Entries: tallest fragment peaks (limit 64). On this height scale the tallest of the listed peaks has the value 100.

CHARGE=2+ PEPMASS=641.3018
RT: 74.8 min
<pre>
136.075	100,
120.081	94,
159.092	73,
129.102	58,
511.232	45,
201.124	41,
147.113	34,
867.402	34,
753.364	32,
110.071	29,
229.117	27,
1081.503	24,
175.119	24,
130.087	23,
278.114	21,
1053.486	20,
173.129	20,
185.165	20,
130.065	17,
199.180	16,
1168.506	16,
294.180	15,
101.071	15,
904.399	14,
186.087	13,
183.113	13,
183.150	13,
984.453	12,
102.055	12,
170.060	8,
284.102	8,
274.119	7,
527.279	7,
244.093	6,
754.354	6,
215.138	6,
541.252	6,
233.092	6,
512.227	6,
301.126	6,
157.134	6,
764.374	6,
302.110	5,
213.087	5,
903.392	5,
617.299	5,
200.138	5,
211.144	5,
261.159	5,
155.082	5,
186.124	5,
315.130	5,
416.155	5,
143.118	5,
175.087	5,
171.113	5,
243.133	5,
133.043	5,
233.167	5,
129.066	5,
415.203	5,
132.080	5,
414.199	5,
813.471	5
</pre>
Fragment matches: 147.113: y1 +K; 294.180: y2 +F; 511.232: y4 +GC[+57.0215]; 753.364: y6 +LE; 867.402: y7 +N; 1053.486: y8 +W; 1168.506: y9 +D; 229.117: b2 +ID; 415.203: b3 +W; 129.102: y1-H2O; 130.087: y1-NH3; 201.124: a2; 215.138: int LE-CO; 243.133: int LE; 414.199: int NLEG; 416.155: int DWN; 102.055: imm. E; 120.081: imm. F; 133.043: imm. C(cam); 159.092: imm. W
Best candidate: IDWNLEGC[+57.0215]FK (high)
Modified residues: carbamidomethylation on C8
Theoretical neutral mass: 1280.5860 Da
Precursor mass error: +2.4 ppm
Matched intensity: 52%
From protein: Ran-GTPase activating protein 1 C-terminal domain-containing protein (100122043, A0A7M7HD47)
Residues: 523-532
Taxon: Nasonia vitripennis
Residues the ladder does not order: L5-E6, G7-C8

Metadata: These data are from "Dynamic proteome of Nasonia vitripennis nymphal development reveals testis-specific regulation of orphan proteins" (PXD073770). The sample material stems from Nasonia vitripennis. Peptides were produced with trypsin as the protease. Data were collected on Q Exactive HF.